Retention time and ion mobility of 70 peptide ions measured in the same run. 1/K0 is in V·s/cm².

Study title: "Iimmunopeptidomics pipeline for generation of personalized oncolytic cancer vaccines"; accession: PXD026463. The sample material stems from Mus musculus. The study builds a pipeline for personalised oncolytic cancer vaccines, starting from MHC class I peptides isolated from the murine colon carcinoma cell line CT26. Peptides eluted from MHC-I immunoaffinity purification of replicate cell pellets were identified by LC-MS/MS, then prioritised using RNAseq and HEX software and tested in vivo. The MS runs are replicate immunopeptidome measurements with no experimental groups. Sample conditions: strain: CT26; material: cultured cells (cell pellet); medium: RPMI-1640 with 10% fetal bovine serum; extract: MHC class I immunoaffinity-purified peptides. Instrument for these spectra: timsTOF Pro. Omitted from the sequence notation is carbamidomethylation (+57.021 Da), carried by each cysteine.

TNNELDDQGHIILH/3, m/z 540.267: 16.1 min, 1/K0 0.852
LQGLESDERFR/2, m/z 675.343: 13.9 min, 1/K0 1.015
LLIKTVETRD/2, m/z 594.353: 14.9 min, 1/K0 0.962
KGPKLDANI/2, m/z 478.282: 11.5 min, 1/K0 0.860
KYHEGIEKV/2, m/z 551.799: 3.5 min, 1/K0 0.894
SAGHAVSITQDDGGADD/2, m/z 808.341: 12.6 min, 1/K0 1.037
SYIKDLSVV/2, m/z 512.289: 20.2 min, 1/K0 0.904
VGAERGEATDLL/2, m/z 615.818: 17.3 min, 1/K0 0.928
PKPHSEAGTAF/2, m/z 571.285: 8.8 min, 1/K0 0.909
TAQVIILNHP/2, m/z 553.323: 18.2 min, 1/K0 0.903
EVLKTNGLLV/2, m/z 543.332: 21.2 min, 1/K0 0.900
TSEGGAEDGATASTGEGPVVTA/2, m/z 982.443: 17.6 min, 1/K0 1.148
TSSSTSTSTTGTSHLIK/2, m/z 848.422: 9.9 min, 1/K0 1.155
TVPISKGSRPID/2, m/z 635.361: 11.0 min, 1/K0 1.001
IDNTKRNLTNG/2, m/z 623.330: 10.7 min, 1/K0 0.967
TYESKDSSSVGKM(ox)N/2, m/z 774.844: 9.4 min, 1/K0 1.073
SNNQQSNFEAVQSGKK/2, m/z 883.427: 9.6 min, 1/K0 1.122
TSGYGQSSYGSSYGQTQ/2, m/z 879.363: 13.8 min, 1/K0 1.128
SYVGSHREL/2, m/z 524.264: 9.5 min, 1/K0 0.894
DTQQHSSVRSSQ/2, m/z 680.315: 1.3 min, 1/K0 0.947
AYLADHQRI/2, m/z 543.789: 11.3 min, 1/K0 0.944
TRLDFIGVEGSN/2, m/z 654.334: 21.0 min, 1/K0 0.970
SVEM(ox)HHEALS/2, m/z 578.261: 3.3 min, 1/K0 0.938
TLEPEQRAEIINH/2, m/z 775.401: 13.7 min, 1/K0 1.073
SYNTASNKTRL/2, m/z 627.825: 7.9 min, 1/K0 0.968
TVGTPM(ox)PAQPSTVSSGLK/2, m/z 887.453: 15.1 min, 1/K0 1.125
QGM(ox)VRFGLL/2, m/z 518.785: 21.8 min, 1/K0 0.876
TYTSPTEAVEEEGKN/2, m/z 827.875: 14.3 min, 1/K0 1.077
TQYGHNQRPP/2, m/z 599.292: 0.2 min, 1/K0 0.924
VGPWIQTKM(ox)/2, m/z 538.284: 15.8 min, 1/K0 0.873
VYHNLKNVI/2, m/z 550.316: 13.1 min, 1/K0 0.922
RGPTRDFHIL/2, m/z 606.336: 13.7 min, 1/K0 0.953
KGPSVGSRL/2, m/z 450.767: 8.4 min, 1/K0 0.816
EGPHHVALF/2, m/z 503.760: 14.7 min, 1/K0 0.846
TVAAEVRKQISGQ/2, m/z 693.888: 13.4 min, 1/K0 1.046
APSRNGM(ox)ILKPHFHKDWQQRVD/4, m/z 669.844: 12.0 min, 1/K0 0.963
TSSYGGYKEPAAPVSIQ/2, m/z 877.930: 17.7 min, 1/K0 1.107
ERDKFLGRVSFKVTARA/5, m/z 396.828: 15.9 min, 1/K0 0.789
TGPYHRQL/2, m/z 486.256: 3.3 min, 1/K0 0.857
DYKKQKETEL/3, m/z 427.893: 3.5 min, 1/K0 0.752
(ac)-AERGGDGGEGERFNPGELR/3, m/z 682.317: 15.0 min, 1/K0 0.983
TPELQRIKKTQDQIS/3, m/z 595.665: 11.7 min, 1/K0 0.869
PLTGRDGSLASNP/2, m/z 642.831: 14.6 min, 1/K0 0.973
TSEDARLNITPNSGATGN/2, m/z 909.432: 15.5 min, 1/K0 1.128
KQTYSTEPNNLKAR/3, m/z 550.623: 9.1 min, 1/K0 0.860
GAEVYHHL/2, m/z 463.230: 13.1 min, 1/K0 0.847
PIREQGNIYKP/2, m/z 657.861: 13.6 min, 1/K0 0.998
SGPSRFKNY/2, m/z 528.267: 3.7 min, 1/K0 0.872
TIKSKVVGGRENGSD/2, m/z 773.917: 2.6 min, 1/K0 1.045
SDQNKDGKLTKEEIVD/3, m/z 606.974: 10.6 min, 1/K0 0.917
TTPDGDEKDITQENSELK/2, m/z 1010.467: 13.2 min, 1/K0 1.185
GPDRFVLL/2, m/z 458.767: 23.1 min, 1/K0 0.848
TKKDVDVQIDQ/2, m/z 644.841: 10.4 min, 1/K0 0.968
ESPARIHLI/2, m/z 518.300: 15.6 min, 1/K0 0.894
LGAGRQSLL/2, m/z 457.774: 15.0 min, 1/K0 0.810
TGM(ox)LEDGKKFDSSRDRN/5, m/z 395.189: 9.0 min, 1/K0 0.767
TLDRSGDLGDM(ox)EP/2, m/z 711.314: 14.1 min, 1/K0 1.000
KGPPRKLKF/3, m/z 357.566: 2.0 min, 1/K0 0.726
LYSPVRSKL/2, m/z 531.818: 12.9 min, 1/K0 0.934
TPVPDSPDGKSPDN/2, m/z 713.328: 11.6 min, 1/K0 1.001
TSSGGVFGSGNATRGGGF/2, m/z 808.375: 16.6 min, 1/K0 1.072
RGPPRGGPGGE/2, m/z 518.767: 9.8 min, 1/K0 0.831
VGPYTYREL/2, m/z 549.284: 16.5 min, 1/K0 0.908
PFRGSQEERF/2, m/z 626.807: 12.4 min, 1/K0 0.961
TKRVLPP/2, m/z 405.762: 4.5 min, 1/K0 0.789
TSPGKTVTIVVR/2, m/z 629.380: 12.5 min, 1/K0 1.010
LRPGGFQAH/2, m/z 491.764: 10.3 min, 1/K0 0.855
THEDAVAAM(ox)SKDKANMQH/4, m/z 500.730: 9.1 min, 1/K0 0.820
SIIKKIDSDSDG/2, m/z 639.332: 11.5 min, 1/K0 0.988
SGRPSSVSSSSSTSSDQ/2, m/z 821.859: 3.2 min, 1/K0 1.041